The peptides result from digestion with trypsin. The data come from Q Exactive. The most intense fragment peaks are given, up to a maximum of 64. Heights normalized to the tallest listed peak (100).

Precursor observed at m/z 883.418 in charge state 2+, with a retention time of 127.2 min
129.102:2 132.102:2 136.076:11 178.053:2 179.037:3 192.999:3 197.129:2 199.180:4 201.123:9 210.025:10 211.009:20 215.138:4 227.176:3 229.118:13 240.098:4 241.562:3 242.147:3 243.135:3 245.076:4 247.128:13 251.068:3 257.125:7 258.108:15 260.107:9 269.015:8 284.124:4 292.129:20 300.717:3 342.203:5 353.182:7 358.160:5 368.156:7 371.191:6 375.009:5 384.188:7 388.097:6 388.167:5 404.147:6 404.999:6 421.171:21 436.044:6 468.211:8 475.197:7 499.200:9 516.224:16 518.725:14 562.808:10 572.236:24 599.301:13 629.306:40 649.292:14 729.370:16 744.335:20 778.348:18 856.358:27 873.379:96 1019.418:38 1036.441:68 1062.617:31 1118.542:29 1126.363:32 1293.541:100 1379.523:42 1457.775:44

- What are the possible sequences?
  MQQQLDEYQELLDI - firm, 99%

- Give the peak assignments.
  132.102 y1, 136.076 imm(Y), 199.180 internal-LL-CO, 215.138 internal-EL-CO, 227.176 internal-LL, 229.118 y2-H2O, 240.098 internal-QE-H2O, 243.135 internal-EL, 245.076 internal-DE, 247.128 y2, 257.125 internal-QQ, 258.108 internal-QE, 260.107 b2, 292.129 internal-YQ, 342.203 y3-H2O, 353.182 internal-QEL-H2O, 358.160 internal-LDE, 371.191 internal-QEL, 388.167 b3, 421.171 internal-EYQ, 499.200 b4-NH3, 516.224 b4, 629.306 b5, 744.335 b6, 856.358 b7-NH3, 873.379 b7, 1019.418 b8-NH3, 1036.441 b8, 1293.541 b10

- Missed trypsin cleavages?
  None.

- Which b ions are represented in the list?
  b2, b3, b4, b5, b6, b7, b8 and b10.

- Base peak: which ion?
  Ion: b10. m/z: 1293.541. Corresponds to the first 10 residues (MQQQLDEYQE), charge 1+.

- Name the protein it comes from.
  Prelamin-A/C (LMNA, P02545), residues 352 to 365.